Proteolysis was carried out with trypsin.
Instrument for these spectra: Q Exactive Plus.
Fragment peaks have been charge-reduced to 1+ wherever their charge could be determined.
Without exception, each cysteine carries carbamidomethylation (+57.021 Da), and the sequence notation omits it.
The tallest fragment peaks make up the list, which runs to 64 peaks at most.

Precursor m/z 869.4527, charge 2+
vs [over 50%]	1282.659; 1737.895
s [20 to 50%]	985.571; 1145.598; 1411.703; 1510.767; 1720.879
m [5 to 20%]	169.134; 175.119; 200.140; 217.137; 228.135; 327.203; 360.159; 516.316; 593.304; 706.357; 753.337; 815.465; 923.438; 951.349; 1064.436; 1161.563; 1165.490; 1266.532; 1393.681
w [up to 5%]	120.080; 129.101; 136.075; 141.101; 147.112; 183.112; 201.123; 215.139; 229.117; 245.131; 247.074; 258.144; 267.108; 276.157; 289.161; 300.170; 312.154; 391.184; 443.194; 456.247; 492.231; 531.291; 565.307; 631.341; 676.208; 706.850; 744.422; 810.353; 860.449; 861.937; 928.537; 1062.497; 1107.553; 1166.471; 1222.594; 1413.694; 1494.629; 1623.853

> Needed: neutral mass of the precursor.
The value is 1736.891 Da, the product of (m/z − 1.00728) and 2.

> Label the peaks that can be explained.
y1 +R 175.119
y4 +EVL 516.316
y5 +D 631.341
y6 +L 744.422
y7 +A 815.465
y8 +I 928.537
y9 +G 985.571
y10 +C 1145.598
y11 +H 1282.659
y12 +E 1411.703
y12 2+ 706.357
y13 +V 1510.767
y14 +L 1623.853
b2 +NL 228.135
b3 +V 327.203
b4 +E 456.247
b5 +H 593.304
b6 +C 753.337
b7 +G 810.353
b8 +I 923.438
b10 +AL 1107.553
b11 +D 1222.594
y12-H2O 1393.681
a2 200.140
a5 565.307
parent-H2O 2+ 860.449
parent 1737.895
VE-CO internal 201.123
VE internal 229.117
EH internal 267.108

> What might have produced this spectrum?
NLVEHCGIALDEVLR
Chance of being right: 0.99
Not ruled out: n/a

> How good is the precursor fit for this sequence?
From the calculated m/z, 869.4513, an error of +1.7 ppm follows.